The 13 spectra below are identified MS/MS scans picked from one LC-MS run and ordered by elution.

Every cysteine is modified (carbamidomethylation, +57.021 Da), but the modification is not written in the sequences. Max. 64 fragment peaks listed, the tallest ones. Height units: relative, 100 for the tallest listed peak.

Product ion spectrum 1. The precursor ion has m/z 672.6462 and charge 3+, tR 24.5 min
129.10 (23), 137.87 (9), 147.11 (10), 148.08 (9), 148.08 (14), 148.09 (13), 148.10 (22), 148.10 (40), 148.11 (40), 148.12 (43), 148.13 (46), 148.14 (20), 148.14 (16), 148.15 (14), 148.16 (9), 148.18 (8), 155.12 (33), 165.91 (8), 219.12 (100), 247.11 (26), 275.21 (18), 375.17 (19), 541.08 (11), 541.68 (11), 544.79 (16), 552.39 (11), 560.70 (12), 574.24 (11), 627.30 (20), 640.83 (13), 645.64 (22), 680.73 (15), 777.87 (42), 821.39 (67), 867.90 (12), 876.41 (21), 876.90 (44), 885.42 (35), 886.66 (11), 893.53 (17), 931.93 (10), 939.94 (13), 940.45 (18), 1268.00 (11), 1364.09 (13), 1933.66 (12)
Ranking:
1) M(+15.99)VQSGGCSANDSREVFKK | 0.90
Mods: oxidation on M1 | Chemical formula: C81H134N26O30S2 | Precursor error: -1.6 ppm
Explained peaks:
129.10,y1-H2O
147.11,y1
219.12,a2
247.11,b2
275.21,y2
375.17,b3
640.83,y11²⁺
777.87,y14²⁺
821.39,y15²⁺
876.41,y16-H2O²⁺
876.90,y16-NH3²⁺
885.42,y16²⁺
893.53,y7

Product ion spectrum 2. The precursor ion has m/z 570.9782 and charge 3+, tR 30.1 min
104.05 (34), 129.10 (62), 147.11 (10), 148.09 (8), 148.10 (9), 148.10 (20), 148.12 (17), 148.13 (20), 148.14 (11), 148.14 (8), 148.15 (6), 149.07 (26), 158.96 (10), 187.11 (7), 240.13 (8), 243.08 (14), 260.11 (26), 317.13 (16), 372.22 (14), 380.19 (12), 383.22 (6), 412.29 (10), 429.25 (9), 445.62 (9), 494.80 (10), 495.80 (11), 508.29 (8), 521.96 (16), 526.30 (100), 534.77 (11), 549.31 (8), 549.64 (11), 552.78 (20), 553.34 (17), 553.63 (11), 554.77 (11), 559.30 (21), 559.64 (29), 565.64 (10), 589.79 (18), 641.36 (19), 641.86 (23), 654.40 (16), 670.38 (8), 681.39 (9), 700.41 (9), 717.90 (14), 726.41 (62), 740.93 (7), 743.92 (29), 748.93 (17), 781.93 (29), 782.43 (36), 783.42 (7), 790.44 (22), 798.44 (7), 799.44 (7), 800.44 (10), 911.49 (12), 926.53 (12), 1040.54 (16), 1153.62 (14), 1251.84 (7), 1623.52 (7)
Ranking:
1) MQGIKLEEQKPGPQK | 0.99
Mods: none | Chemical formula: C74H127N21O23S | Precursor error: -0.4 ppm
Explained peaks:
104.05,immonium M
129.10,y1-H2O
147.11,y1
243.08,b2-NH3
260.11,b2
317.13,b3
372.22,y3
380.19,internal-PGPQ
383.22,y7-NH3²⁺
412.29,internal-GIKL
429.25,y4
526.30,y5
641.36,y11²⁺
641.86,y11²⁺+i
654.40,y6
717.90,y13-NH3²⁺
726.41,y13²⁺
781.93,y14-NH3²⁺
782.43,y14-NH3²⁺+i
790.44,y14²⁺
800.44,b7
911.49,y8
1040.54,y9
1153.62,y10

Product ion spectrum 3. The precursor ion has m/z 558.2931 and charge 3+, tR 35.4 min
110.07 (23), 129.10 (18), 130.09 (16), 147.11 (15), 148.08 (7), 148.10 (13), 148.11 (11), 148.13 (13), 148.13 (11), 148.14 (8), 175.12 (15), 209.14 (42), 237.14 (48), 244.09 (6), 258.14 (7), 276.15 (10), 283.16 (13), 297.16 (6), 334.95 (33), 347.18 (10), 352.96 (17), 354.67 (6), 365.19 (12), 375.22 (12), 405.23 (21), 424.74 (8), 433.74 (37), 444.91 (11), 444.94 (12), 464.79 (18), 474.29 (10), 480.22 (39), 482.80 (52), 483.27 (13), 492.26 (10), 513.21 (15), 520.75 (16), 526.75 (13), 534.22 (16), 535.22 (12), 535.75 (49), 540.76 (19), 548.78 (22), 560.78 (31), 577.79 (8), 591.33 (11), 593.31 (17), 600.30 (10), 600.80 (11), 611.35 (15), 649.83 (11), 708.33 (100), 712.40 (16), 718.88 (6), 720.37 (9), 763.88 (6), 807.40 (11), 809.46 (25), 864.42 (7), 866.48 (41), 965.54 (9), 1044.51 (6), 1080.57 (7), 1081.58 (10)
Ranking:
1) HVQDIDVGPTHVVEK | 0.99
Mods: none | Chemical formula: C73H117N21O24 | Precursor error: -0.3 ppm
Explained peaks:
110.07,immonium H
129.10,y1-H2O
130.09,y1-NH3
147.11,y1
209.14,a2
237.14,b2
244.09,internal-QD
258.14,y2-H2O
276.15,y2
297.16,b5²⁺
347.18,b3-H2O
354.67,b6²⁺
365.19,b3
375.22,y3
405.23,y7²⁺
424.74,y8-H2O²⁺
433.74,y8²⁺
474.29,y4
480.22,b4
483.27,y9²⁺
593.31,b5
600.30,b11²⁺
600.80,b11²⁺+i
611.35,y5
649.83,b12²⁺
708.33,b6
712.40,y6
718.88,y13²⁺
763.88,b14²⁺
807.40,b7
809.46,y7
864.42,b8
866.48,y8
965.54,y9
1044.51,b10-H2O
1080.57,y10

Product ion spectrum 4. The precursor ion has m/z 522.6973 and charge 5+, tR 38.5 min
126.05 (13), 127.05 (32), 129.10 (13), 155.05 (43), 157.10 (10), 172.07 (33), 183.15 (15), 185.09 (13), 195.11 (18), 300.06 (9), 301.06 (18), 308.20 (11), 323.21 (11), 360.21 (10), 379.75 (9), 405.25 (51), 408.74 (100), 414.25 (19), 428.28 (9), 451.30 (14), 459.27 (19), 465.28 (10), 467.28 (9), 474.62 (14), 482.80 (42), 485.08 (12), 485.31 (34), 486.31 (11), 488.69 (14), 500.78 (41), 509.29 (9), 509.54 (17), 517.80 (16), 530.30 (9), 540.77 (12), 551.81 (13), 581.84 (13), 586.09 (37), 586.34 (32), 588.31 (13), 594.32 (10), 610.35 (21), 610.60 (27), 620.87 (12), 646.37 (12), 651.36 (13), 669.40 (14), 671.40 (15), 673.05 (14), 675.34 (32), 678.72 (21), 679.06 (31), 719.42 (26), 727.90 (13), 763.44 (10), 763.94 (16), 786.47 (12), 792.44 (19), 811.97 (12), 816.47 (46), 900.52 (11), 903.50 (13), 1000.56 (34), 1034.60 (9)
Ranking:
1) GNPPPIPPKKPGLSQTPSPPHPQLK | 0.90
Mods: none | Chemical formula: C120H193N33O32 | Precursor error: +0.5 ppm
Explained peaks:
129.10,y1-H2O
155.05,b2-NH3
172.07,b2
308.20,internal-PPI
323.21,internal-PPK
360.21,y6²⁺
405.25,internal-PPPI
408.74,y7²⁺
451.30,internal-PPKK
485.31,y4
500.78,y9²⁺
581.84,b12-H2O²⁺
646.37,y18³⁺
678.72,y19³⁺
679.06,y19³⁺+i
719.42,y6
792.44,y15²⁺
816.47,y7
903.50,y8
1000.56,y9

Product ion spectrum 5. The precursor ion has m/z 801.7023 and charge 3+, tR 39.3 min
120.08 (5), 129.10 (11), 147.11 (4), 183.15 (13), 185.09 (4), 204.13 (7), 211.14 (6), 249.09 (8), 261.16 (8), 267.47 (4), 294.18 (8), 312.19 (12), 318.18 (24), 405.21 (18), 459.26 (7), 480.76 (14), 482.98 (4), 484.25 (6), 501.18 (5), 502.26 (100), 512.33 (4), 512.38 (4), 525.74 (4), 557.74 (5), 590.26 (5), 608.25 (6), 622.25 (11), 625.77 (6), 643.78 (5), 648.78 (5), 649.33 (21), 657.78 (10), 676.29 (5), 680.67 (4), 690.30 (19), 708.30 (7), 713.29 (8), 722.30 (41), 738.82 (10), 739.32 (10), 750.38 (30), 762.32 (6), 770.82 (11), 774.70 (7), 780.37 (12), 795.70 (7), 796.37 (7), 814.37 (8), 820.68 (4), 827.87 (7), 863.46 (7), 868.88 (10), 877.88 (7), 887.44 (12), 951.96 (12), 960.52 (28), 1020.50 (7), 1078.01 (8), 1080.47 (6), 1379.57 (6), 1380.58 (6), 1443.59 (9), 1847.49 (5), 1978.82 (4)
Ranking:
1) M(+15.99)TDHEGARAEEAEPITFPSGGGK | 0.99
Mods: oxidation on M1 | Chemical formula: C100H155N29O38S | Precursor error: +1.8 ppm
Explained peaks:
120.08,immonium F
129.10,y1-H2O
147.11,y1
183.15,internal-PI-CO
185.09,b2-CH4SO
204.13,y2
211.14,internal-PI
249.09,b2
261.16,y3
294.18,internal-PIT-H2O
312.19,internal-PIT
318.18,y4
405.21,y5
459.26,internal-PITF
480.76,y10²⁺
484.25,y6-H2O
501.18,b4
502.26,y6
557.74,b10²⁺
622.25,b11²⁺
649.33,y7
657.78,b12²⁺
680.67,y20³⁺
713.29,b13-H2O²⁺
722.30,b13²⁺
750.38,y8
770.82,b14²⁺
780.37,p-CH4SO³⁺
795.70,p-H2O³⁺
863.46,y9
868.88,b16-H2O²⁺
877.88,b16²⁺
887.44,y18²⁺
951.96,y19²⁺
960.52,y10
1020.50,y20²⁺
1078.01,y21²⁺
1443.59,b13

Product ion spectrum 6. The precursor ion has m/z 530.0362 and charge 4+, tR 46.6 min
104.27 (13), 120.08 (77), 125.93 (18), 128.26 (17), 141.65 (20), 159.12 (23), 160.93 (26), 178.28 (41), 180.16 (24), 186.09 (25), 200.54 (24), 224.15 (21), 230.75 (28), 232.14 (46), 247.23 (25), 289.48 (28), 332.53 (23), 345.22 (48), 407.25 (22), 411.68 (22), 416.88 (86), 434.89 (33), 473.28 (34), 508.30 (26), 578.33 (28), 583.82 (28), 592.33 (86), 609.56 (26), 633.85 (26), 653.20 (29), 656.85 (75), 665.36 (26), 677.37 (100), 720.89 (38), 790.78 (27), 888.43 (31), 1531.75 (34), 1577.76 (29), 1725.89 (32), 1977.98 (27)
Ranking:
1) FLRKPNVAEAGEQFGQLGR | 0.90
Mods: none | Chemical formula: C94H149N29O27 | Precursor error: -1.0 ppm
Explained peaks:
120.08,immonium F
232.14,y2
345.22,y3
473.28,y4
583.82,b11-NH3²⁺
592.33,b11²⁺
656.85,b12²⁺
677.37,y6
720.89,b13²⁺

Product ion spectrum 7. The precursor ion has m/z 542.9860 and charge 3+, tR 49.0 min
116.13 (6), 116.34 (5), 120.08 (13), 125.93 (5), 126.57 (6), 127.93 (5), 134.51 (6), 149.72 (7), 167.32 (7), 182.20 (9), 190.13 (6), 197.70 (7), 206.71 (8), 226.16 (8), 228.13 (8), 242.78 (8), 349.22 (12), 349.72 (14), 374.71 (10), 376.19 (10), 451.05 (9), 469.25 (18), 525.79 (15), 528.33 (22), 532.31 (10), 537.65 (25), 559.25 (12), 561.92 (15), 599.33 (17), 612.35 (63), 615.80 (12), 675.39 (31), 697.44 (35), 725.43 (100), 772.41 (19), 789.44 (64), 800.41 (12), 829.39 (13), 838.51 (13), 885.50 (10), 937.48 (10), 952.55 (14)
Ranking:
1) VDRLAGIINFQRPK | 0.90
Mods: none | Chemical formula: C73H123N23O19 | Precursor error: -0.2 ppm
Explained peaks:
120.08,immonium F
226.16,y2-H2O
228.13,internal-IN
528.33,y4
612.35,b6
675.39,y5
697.44,a7
725.43,b7
772.41,y6-NH3
789.44,y6
838.51,b8
885.50,y7-NH3
952.55,b9

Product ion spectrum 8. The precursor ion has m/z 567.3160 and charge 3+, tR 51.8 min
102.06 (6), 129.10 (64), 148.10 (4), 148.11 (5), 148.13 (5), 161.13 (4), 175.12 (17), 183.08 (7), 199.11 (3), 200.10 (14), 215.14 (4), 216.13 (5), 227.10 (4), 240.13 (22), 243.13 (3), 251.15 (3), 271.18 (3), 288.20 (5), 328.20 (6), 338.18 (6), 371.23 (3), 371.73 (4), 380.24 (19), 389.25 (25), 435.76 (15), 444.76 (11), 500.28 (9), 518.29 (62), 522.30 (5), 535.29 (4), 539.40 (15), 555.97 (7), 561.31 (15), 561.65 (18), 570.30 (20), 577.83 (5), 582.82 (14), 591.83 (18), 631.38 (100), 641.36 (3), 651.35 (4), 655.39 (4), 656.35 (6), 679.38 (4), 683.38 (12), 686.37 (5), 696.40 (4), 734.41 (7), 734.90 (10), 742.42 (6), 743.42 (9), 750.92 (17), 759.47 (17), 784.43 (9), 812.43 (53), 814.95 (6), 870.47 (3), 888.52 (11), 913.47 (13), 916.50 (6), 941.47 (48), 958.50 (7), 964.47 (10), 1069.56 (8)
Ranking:
1) AQVRDLEEKLETLR | 0.99
Mods: none | Chemical formula: C72H126N22O25 | Precursor error: -0.2 ppm
Explained peaks:
102.06,immonium E
175.12,y1
183.08,b2-NH3
200.10,b2
215.14,internal-TL
243.13,internal-LE
271.18,a3
288.20,y2
371.23,y6-H2O²⁺
371.73,y6-NH3²⁺
380.24,y6²⁺
389.25,y3
435.76,y7-H2O²⁺
444.76,y7²⁺
500.28,y4-H2O
518.29,y4
535.29,b9²⁺
561.31,p-H2O³⁺
561.65,p-NH3³⁺
570.30,b5
582.82,b10-H2O²⁺
591.83,b10²⁺
631.38,y5
655.39,a6
656.35,b11²⁺
683.38,b6
750.92,y12²⁺
759.47,y6
784.43,a7
812.43,b7
814.95,y13²⁺
888.52,y7
913.47,a8
941.47,b8
1069.56,b9

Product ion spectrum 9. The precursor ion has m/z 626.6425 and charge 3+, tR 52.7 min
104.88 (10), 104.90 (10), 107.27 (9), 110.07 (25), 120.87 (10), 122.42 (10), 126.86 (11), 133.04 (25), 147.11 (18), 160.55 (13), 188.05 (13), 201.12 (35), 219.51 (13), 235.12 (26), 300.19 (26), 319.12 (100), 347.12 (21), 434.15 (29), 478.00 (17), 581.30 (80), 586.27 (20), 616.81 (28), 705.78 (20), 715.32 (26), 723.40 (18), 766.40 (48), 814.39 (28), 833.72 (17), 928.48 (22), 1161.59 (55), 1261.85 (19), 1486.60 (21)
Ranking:
1) CWSLVAPHLVEAACHK | 0.99
Mods: only the fixed ones | Chemical formula: C83H128N24O22S2 | Precursor error: -1.0 ppm
Explained peaks:
110.07,immonium H
133.04,a1
147.11,y1
201.12,internal-SL
235.12,internal-PH
300.19,internal-SLV
319.12,a2
347.12,b2
434.15,b3
581.30,y10²⁺
586.27,y5
616.81,y11²⁺
715.32,y6
766.40,y14²⁺
814.39,b7
1161.59,y10

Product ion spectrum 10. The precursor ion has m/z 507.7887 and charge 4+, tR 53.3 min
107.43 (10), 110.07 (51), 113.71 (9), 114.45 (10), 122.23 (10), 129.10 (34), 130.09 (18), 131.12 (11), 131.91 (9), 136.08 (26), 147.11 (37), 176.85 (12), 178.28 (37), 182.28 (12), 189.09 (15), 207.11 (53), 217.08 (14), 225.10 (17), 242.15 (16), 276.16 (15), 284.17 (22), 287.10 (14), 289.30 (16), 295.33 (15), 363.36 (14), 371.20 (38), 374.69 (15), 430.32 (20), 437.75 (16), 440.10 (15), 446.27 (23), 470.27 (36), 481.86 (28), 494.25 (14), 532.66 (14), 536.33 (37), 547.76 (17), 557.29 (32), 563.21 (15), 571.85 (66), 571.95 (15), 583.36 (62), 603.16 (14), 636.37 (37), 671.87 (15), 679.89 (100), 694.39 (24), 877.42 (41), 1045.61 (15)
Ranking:
1) IKGEELSEANVRLSLLEK | 0.90
Mods: none | Chemical formula: C88H154N24O30 | Precursor error: -0.3 ppm
Explained peaks:
129.10,y1-H2O
130.09,y1-NH3
147.11,y1
276.16,y2
536.33,y9²⁺
557.29,b5
571.85,y10²⁺
636.37,y11²⁺
679.89,y12²⁺

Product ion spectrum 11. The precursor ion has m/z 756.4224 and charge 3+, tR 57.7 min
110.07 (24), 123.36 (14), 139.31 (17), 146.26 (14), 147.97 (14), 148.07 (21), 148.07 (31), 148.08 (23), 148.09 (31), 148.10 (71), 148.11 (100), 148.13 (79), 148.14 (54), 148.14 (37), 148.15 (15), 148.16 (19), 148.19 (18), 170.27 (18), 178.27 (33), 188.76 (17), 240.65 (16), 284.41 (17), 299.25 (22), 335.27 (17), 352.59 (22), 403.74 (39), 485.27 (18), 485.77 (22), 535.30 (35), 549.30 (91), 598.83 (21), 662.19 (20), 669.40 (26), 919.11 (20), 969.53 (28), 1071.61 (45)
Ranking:
1) RLNTLAHYQVPDGSVVALVSK | 0.90
Mods: none | Chemical formula: C101H167N29O30 | Precursor error: +0.9 ppm
Explained peaks:
110.07,immonium H
403.74,b7²⁺
485.27,b8²⁺
485.77,b8²⁺+i
549.30,b9²⁺
598.83,b10²⁺
669.40,b6
969.53,b8
1071.61,y11

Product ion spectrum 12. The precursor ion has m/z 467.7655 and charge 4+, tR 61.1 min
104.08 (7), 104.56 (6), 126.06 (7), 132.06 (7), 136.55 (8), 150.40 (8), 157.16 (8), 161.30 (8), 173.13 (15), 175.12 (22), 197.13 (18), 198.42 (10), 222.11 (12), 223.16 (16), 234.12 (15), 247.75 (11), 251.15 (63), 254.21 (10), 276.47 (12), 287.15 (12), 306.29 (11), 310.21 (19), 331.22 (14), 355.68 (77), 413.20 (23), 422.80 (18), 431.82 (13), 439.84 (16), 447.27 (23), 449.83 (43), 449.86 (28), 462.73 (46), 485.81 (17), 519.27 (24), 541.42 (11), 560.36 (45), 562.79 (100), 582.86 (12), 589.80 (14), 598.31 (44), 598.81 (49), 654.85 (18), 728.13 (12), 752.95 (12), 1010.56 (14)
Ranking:
1) LHPVILASIVDSYERR | 0.99
Mods: none | Chemical formula: C84H138N24O24 | Precursor error: +0.7 ppm
Explained peaks:
175.12,y1
197.13,internal-PV
223.16,a2
251.15,b2
310.21,internal-PVI
331.22,y2
355.68,y5²⁺
413.20,y6²⁺
447.27,b4
462.73,y7²⁺
519.27,y8²⁺
560.36,b5
562.79,y9²⁺
598.31,y10²⁺
598.81,y10²⁺+i
654.85,y11²⁺

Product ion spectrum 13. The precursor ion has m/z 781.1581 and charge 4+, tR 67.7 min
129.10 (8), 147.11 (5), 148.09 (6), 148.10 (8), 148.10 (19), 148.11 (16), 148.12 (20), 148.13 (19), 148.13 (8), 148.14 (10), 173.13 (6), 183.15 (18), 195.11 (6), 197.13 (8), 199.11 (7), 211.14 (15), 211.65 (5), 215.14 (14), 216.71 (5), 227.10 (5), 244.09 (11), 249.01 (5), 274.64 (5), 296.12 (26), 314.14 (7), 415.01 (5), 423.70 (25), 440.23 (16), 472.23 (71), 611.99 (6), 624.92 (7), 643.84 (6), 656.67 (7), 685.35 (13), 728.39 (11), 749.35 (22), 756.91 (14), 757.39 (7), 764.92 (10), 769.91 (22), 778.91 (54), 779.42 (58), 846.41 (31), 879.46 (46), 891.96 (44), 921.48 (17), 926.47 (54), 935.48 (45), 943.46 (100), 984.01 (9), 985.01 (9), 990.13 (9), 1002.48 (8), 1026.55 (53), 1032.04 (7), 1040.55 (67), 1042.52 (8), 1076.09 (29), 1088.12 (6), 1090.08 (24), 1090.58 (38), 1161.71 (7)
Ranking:
1) RREAEALLQSMGLTPESPIVPPPM(+15.99)SPSSK | 0.90
Mods: oxidation on M24 | Chemical formula: C134H225N37O44S2 | Precursor error: +2.7 ppm
Explained peaks:
129.10,y1-H2O
147.11,y1
148.10,b2-H2O²⁺
183.15,internal-PI-CO
195.11,internal-PP
197.13,internal-VP
199.11,internal-TP
211.14,internal-PI
215.14,internal-LT
227.10,internal-PE
296.12,internal-PES-H2O
314.14,internal-PES
423.70,y8²⁺
440.23,y9-CH4SO²⁺
472.23,y9²⁺
685.35,y7-CH4SO
728.39,b13²⁺
749.35,y7
769.91,b14-H2O²⁺
778.91,b14²⁺
779.42,b14²⁺+i
846.41,y8
879.46,y9-CH4SO
891.96,b16²⁺
926.47,b17-H2O²⁺
935.48,b17²⁺
943.46,y9
984.01,b18²⁺
1032.04,b19-NH3²⁺
1040.55,b19²⁺
1042.52,y10
1090.08,b20²⁺
1090.58,b20²⁺+i

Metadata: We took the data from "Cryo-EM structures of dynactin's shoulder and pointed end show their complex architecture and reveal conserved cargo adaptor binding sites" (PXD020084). The sample is from Homo sapiens. Structural study of the dynactin complex combining cryo-EM with crosslinking mass spectrometry to build models of the shoulder and pointed end. Purified dynactin was crosslinked with BS3, digested, and crosslinked peptides were enriched by strong cation exchange and size exclusion chromatography fractionation before LC-MS/MS; crosslinks support subunit assignment. Conditions of this sample: run type: fraction series; material: purified dynactin complex from brain; treatment: BS3 crosslinking; dose: 1.5 mM BS3; time: 2 hours crosslinking at 4 °C; extract: strong cation exchange crosslink enrichment; fraction: SCX fractions 20-21. The peptides come from proteins digested with trypsin. Spectrometer: Orbitrap Fusion Lumos.